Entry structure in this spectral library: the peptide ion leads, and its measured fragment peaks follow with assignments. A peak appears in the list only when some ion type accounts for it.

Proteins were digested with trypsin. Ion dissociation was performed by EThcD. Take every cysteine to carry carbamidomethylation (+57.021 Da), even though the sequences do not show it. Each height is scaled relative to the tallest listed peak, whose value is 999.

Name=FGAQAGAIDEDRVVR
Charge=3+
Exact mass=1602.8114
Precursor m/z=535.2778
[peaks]
421.219; I=181 (c4)
513.338; I=443 (z4)
549.277; I=795 (c6)
628.365; I=219 (z5)
656.838; I=203 (z12^2+)
692.359; I=301 (z13^2+)
720.870; I=221 (z14^2+)
733.398; I=815 (c8)
848.426; I=509 (c9)
872.433; I=261 (z7)
977.467; I=514 (c10)
1056.555; I=999 (z9)
1092.492; I=525 (c11)
1129.594; I=202 (y10)
1184.612; I=192 (z11)
1185.614; I=274 (z11+H)
1248.591; I=417 (c12)
1347.664; I=215 (c13)
1446.729; I=658 (c14)
END
Posterior probability: 99%